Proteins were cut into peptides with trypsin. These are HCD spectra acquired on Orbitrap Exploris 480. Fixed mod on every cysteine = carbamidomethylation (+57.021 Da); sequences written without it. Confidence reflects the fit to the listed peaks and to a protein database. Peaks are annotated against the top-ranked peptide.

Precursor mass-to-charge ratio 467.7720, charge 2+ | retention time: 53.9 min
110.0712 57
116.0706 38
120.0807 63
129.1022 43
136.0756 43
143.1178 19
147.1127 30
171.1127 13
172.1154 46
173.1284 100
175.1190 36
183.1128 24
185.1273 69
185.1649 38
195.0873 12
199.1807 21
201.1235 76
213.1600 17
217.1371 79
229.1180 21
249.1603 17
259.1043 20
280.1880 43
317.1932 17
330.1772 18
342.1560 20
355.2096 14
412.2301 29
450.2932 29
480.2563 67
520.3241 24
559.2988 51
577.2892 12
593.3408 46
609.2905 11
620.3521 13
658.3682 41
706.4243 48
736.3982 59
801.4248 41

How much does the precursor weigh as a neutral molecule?
Multiplying (m/z − 1.00728) by 2 gives a neutral mass of 933.529 Da.

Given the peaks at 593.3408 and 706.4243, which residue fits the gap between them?
For a gap of 113.0835, the match is leucine or isoleucine (L/I), with residue mass 113.0841.

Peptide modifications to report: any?
No.

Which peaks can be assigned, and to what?
a2 201.1235
y4 480.2563
y6 706.4243
y5 593.3408
Imm-Y 136.0756
y1 175.1190
b2 229.1180
y3 317.1932

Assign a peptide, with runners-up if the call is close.
EVLLYAAR
P(correct): 99%

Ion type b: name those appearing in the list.
b2.

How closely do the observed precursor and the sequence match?
m/z (calc) = 467.7715; error = +1.2 ppm.